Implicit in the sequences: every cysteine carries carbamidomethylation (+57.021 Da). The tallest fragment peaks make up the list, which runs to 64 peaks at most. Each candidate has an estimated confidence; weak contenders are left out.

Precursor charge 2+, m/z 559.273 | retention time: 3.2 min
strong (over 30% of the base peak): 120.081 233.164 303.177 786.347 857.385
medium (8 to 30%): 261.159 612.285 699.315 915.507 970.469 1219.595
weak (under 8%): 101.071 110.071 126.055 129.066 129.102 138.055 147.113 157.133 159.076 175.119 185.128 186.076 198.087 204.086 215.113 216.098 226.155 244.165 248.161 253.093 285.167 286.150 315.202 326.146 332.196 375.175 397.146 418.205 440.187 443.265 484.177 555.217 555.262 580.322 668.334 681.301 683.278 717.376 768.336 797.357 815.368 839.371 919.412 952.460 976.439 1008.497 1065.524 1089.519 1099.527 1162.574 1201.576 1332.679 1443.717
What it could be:
#1 FLASSGHDQR, probability 99%
Chemical formula: C47H72N16O16
Share of listed intensity explained: 80%
Cleavages seen: 9 of 9
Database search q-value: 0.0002
Residues whose order the peaks leave open: none
Fragment matches: immonium Q at 101.071 | immonium H at 110.071 | immonium F at 120.081 | LA-CO internal at 157.133 | AS internal at 159.076 | y_1 at 175.119 | LA internal at 185.128 | a_2 at 233.164 | HD internal at 253.093 | b_2 at 261.159 | y_2-H2O at 285.167 | y_2-NH3 at 286.150 | y_2 at 303.177 | b_3 at 332.196 | SGHD internal at 397.146 | y_3 at 418.205 | y_4 at 555.262 | y_5 at 612.285 | y_6-H2O at 681.301 | y_6 at 699.315 | y_7-H2O at 768.336 | y_7 at 786.347 | b_8-H2O at 797.357 | b_8 at 815.368 | y_8-H2O at 839.371 | y_8 at 857.385 | y_9-H2O at 952.460 | y_9 at 970.469

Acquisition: Sample conditions: material: cells. Proteolytic enzyme: trypsin. The mass spectrometer was Orbitrap Fusion Lumos.